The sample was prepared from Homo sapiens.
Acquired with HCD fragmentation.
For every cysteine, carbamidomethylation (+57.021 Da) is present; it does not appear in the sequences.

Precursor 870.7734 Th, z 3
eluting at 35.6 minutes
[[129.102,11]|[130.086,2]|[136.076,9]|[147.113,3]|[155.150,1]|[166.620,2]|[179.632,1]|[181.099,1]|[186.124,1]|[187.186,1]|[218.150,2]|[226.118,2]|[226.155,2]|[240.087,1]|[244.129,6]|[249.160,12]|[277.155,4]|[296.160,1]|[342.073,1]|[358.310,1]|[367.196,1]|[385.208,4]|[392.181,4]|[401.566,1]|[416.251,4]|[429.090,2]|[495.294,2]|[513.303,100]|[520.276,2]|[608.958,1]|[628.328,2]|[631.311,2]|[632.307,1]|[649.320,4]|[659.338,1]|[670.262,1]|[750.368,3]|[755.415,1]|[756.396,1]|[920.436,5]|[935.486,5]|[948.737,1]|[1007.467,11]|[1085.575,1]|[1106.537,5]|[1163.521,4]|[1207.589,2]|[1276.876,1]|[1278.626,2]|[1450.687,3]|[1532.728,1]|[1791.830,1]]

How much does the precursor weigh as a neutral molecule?
2609.298 Da, where the mass equals 3 times (m/z − 1.00728).

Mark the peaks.
147.113 [y(1)+], 218.150 [y(2)+], 416.251 [y(4)+], 513.303 [y(5)+], 628.328 [y(6)+], 920.436 [y(8)+], 1007.467 [y(9)+], 1106.537 [y(10)+], 1207.589 [y(11)+], 1278.626 [y(12)+], 277.155 [b(2)+], 392.181 [b(3)+], 520.276 [b(4)+], 649.320 [b(5)+], 750.368 [b(6)+], 935.486 [b(8)+], 129.102 [y(1)-H2O+], 130.086 [y(1)-NH3+], 495.294 [y(5)-H2O+], 631.311 [b(5)-H2O+], 249.160 [a(2)+], 186.124 [int. GK], 226.155 [int. KP], 244.129 [int. DK], 296.160 [int. PPT], 367.196 [int. PPTA], 136.076 [imm(Y)]

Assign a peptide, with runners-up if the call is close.
YLDKETGKPKGDATVSYEDPPTAK
Chance of being right: 0.99
Runners-up: none in contention

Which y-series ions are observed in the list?
y1, y2, y4, y5, y6, y8, y9, y10, y11 and y12.

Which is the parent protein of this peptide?
RNA-binding protein EWS (EWSR1, Q01844), residues 401 to 424.

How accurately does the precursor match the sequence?
From the calculated m/z, 870.7693, an error of +4.7 ppm follows.